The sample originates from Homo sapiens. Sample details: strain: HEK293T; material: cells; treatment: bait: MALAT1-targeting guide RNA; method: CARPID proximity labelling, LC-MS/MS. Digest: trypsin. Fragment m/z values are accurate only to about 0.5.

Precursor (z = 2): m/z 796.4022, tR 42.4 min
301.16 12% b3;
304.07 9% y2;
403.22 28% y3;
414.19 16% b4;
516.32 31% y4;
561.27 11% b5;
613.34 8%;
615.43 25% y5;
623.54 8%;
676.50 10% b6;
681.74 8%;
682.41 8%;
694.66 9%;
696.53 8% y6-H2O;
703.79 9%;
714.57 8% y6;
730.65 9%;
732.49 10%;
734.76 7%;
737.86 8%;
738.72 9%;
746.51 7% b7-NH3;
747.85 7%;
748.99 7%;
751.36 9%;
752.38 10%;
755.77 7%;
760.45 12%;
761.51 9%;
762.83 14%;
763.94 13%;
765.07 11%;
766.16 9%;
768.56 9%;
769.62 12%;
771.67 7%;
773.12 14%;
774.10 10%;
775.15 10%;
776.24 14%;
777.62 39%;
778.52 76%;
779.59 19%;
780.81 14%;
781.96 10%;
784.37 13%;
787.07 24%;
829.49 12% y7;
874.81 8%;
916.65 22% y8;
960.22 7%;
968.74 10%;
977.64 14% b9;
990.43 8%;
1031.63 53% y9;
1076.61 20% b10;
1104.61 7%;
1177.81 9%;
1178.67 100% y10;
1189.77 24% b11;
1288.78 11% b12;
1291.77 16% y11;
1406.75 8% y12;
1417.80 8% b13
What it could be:
1. NADIFN[Deamidated]SDVVIVER [0.99]
PTMs: deamidation on N6; Molecular formula: C69H110N18O25; Theoretical neutral mass: 1590.7890 Da; Intensity explained: 47%; Backbone bonds with an ion: 12 of 13; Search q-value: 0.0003; Measured neutral mass: 1590.790 Da